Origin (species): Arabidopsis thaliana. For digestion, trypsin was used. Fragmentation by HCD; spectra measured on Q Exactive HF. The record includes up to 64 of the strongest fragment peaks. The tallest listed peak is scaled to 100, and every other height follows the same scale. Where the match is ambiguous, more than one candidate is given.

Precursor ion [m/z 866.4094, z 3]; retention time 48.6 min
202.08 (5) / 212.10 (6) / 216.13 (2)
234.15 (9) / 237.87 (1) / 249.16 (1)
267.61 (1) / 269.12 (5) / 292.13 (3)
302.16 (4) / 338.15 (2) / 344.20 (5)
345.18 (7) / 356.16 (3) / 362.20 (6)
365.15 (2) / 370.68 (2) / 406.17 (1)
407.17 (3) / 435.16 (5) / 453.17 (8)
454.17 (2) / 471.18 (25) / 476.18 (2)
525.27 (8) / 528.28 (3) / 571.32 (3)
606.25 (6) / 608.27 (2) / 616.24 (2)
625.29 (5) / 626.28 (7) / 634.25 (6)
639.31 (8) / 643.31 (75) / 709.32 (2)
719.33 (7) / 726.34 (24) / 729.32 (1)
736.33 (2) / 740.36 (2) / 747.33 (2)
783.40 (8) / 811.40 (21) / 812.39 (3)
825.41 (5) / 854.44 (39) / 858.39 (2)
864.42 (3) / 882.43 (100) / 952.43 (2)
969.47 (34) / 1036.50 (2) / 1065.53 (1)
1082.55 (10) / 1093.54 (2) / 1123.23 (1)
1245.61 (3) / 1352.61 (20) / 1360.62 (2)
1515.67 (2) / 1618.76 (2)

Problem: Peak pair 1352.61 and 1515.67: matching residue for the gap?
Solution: The gap is 163.06, which matches tyrosine (Y), residue mass 163.06.

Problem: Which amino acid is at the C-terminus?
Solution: That is lysine (K).

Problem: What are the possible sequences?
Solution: RLEEDPAAPGGGSDYLSGVSNYQSK
Estimated confidence: 0.99
Also possible: nothing close

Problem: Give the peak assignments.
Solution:
202.08,SN internal
212.10,PGG internal
216.13,y2-H2O
234.15,y2
269.12,PGGG internal
292.13,YQ internal
344.20,y3-H2O
345.18,y3-NH3
356.16,PGGGS internal
362.20,y3
365.15,SNY internal
370.68,b6 2+
406.17,NYQ internal
471.18,PGGGSD internal
525.27,y4
528.28,b4
625.29,b5-H2O
626.28,b5-NH3
639.31,y5
643.31,b5
709.32,y6-NH3
726.34,y6
740.36,b6
783.40,a7
811.40,b7
825.41,y7
854.44,a8
858.39,b17 2+
864.42,b8-H2O
882.43,b8
952.43,y9-NH3
969.47,y9
1036.50,b10
1065.53,y10-NH3
1082.55,y10
1093.54,b11
1245.61,y11
1352.61,b14
1360.62,y12
1515.67,b15
1618.76,y16

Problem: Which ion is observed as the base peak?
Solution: m/z 882.43 is assigned as b8, that is, the first 8 residues (RLEEDPAA), charge 1+.

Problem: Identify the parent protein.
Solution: Low-temperature-induced 65 kDa protein (LTI65, Q04980), residues 228 to 252; number of other genes with the same peptide: 1.

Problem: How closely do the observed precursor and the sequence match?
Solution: The calculated value is m/z 866.4087, and the resulting error is +0.9 ppm.

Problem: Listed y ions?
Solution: y2, y3, y4, y5, y6, y7, y9, y10, y11, y12 and y16.